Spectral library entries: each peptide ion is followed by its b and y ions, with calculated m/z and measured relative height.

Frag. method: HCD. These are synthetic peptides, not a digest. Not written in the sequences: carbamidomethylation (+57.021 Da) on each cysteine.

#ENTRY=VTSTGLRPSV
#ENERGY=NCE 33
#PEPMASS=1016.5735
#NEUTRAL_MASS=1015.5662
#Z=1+
m/z 201.123: 40 (b(2)+)
m/z 302.171: 180 (y(3)+)
m/z 446.225: 40 (b(5)+)
m/z 458.272: 60 (y(4)+)
m/z 559.309: 50 (b(6)+)
m/z 571.356: 30 (y(5)+)
m/z 628.378: 40 (y(6)+)
m/z 715.410: 440 (b(7)+)
m/z 729.425: 40 (y(7)+)
m/z 816.457: 40 (y(8)+)
m/z 899.495: 60 (b(9)+)
m/z 917.505: 999 (y(9)+)

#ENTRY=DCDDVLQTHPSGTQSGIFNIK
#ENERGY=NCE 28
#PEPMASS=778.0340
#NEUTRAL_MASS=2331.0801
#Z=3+
m/z 147.113: 65 (y(1)+)
m/z 260.197: 33 (y(2)+)
m/z 276.065: 500 (b(2)+)
m/z 374.240: 65 (y(3)+)
m/z 391.092: 250 (b(3)+)
m/z 506.119: 391 (b(4)+)
m/z 521.308: 98 (y(4)+)
m/z 605.187: 195 (b(5)+)
m/z 624.833: 174 (y(12)++)
m/z 691.414: 54 (y(6)+)
m/z 693.362: 130 (y(13)++)
m/z 718.271: 76 (b(6)+)
m/z 743.886: 228 (y(14)++)
m/z 807.915: 315 (y(15)++)
m/z 864.457: 999 (y(16)++)
m/z 913.992: 348 (y(17)++)
m/z 971.505: 358 (y(18)++)
m/z 1029.019: 890 (y(19)++)
m/z 1064.573: 22 (y(10)+)
m/z 1151.605: 22 (y(11)+)
m/z 1248.658: 434 (y(12)+)

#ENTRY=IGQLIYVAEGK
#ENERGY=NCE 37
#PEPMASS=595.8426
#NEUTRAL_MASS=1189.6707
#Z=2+
m/z 147.113: 90 (y(1)+)
m/z 171.113: 270 (b(2)+)
m/z 204.134: 450 (y(2)+)
m/z 299.171: 999 (b(3)+)
m/z 333.177: 250 (y(3)+)
m/z 404.214: 739 (y(4)+)
m/z 412.255: 200 (b(4)+)
m/z 503.282: 420 (y(5)+)
m/z 666.346: 779 (y(6)+)
m/z 779.430: 480 (y(7)+)
m/z 892.514: 280 (y(8)+)
m/z 1020.572: 30 (y(9)+)
m/z 1077.594: 200 (y(10)+)

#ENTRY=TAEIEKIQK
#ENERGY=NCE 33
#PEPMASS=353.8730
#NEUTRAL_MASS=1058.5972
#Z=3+
m/z 147.113: 781 (y(1)+)
m/z 173.092: 999 (b(2)+)
m/z 275.171: 333 (y(2)+)
m/z 302.135: 115 (b(3)+)
m/z 323.200: 51 (y(5)++)
m/z 379.742: 154 (y(6)++)
m/z 388.255: 359 (y(3)+)
m/z 479.782: 51 (y(8)++)
m/z 516.350: 384 (y(4)+)
m/z 645.393: 640 (y(5)+)
m/z 758.477: 307 (y(6)+)
m/z 887.520: 38 (y(7)+)

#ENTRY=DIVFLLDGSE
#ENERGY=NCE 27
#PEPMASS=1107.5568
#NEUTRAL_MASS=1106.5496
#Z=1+
m/z 229.118: 170 (b(2)+)
m/z 328.187: 669 (b(3)+)
m/z 407.141: 110 (y(4)+)
m/z 475.255: 999 (b(4)+)
m/z 520.225: 150 (y(5)+)
m/z 588.339: 839 (b(5)+)
m/z 633.309: 170 (y(6)+)
m/z 701.423: 190 (b(6)+)
m/z 780.377: 130 (y(7)+)
m/z 816.450: 70 (b(7)+)

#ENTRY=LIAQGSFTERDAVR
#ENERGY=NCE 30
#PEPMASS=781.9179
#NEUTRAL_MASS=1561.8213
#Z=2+
m/z 175.119: 799 (y(1)+)
m/z 227.175: 400 (b(2)+)
m/z 345.224: 999 (y(3)+)
m/z 668.834: 400 (y(12)++)
m/z 1218.611: 599 (b(11)+)
m/z 1388.717: 200 (b(13)+)

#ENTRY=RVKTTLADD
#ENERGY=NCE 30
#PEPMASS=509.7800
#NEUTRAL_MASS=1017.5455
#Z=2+
m/z 134.045: 80 (y(1)+)
m/z 249.072: 360 (y(2)+)
m/z 256.177: 40 (b(2)+)
m/z 293.687: 30 (b(5)++)
m/z 320.109: 130 (y(3)+)
m/z 350.229: 60 (b(6)++)
m/z 384.272: 70 (b(3)+)
m/z 385.748: 120 (b(7)++)
m/z 433.193: 40 (y(4)+)
m/z 443.261: 999 (b(8)++)
m/z 485.319: 50 (b(4)+)
m/z 586.367: 100 (b(5)+)
m/z 699.451: 350 (b(6)+)
m/z 770.488: 270 (b(7)+)
m/z 885.515: 40 (b(8)+)

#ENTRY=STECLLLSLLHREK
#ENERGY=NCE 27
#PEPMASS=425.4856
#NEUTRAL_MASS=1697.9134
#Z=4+
m/z 147.113: 20 (y(1)+)
m/z 189.087: 30 (b(2)+)
m/z 276.155: 10 (y(2)+)
m/z 285.161: 20 (y(4)++)
m/z 318.130: 30 (b(3)+)
m/z 332.538: 20 (y(8)+++)
m/z 341.703: 70 (y(5)++)
m/z 370.233: 10 (y(9)+++)
m/z 398.245: 80 (y(6)++)
m/z 432.257: 50 (y(3)+)
m/z 441.761: 470 (y(7)++)
m/z 478.160: 170 (b(4)+)
m/z 498.303: 999 (y(8)++)
m/z 554.846: 260 (y(9)++)
m/z 569.315: 160 (y(4)+)
m/z 591.244: 150 (b(5)+)
m/z 611.388: 30 (y(10)++)
m/z 682.399: 110 (y(5)+)
m/z 691.403: 20 (y(11)++)
m/z 704.328: 20 (b(6)+)
m/z 795.484: 40 (y(6)+)
m/z 882.516: 60 (y(7)+)